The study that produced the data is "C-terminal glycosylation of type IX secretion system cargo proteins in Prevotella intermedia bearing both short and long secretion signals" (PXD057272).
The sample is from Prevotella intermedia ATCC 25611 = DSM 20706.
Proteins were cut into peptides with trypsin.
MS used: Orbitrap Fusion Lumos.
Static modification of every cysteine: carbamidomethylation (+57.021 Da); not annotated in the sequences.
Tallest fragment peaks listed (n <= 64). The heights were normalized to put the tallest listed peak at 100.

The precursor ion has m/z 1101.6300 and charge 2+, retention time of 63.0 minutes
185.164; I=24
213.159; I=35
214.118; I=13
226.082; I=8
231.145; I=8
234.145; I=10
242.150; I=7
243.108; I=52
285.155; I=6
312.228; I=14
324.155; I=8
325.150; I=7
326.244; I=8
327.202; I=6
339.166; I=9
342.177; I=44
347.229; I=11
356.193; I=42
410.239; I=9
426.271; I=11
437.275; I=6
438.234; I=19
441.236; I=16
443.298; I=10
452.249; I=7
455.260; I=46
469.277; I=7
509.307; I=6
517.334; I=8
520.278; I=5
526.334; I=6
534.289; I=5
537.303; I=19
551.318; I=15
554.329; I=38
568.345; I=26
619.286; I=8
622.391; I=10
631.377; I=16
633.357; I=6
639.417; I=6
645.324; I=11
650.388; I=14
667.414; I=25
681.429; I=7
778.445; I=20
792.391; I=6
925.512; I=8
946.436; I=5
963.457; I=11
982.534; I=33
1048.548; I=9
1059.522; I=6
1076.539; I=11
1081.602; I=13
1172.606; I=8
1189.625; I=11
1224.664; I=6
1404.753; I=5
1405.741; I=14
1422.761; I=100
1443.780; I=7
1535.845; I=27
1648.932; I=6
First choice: VIVNQIIPTE[Methyl]VGFFNGIISK
Probability: 90%
Intensity explained: 73% | Bond coverage: 15 of 19 | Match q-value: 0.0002 | Protein's organism: Prevotella intermedia | Measured neutral mass: 2201.245 Da | Order taken from the database: V1-I2, P8-T9, G16-I17, S19-K20
Assignments: 1422.761 (y13), 243.108 (int. NQ), 455.260 (int. IVNQ), 342.177 (int. VNQ), 356.193 (int. NQI), 554.329 (b5), 213.159 (b2), 982.534 (y9), 1535.845 (y14), 667.414 (b6), 185.164 (a2), 778.445 (y7), 537.303 (b5-NH3), 441.236 (int. PTE[Methyl]V), 631.377 (y6), 312.228 (b3), 1405.741 (y13-NH3), 650.388 (b6-NH3), 1081.602 (y10), 214.118 (int. VN), 347.229 (y3), 426.271 (b4), 645.324 (int. PTE[Methyl]VGF), 234.145 (y2), 925.512 (y8), 517.334 (y5), 469.277 (int. NQII), 242.150 (int. QI), 1648.932 (y15), 327.202 (int. IVN), 526.334 (a5), 285.155 (int. NGI), 1224.664 (y11), 639.417 (a6), 1404.753 (y13-H2O)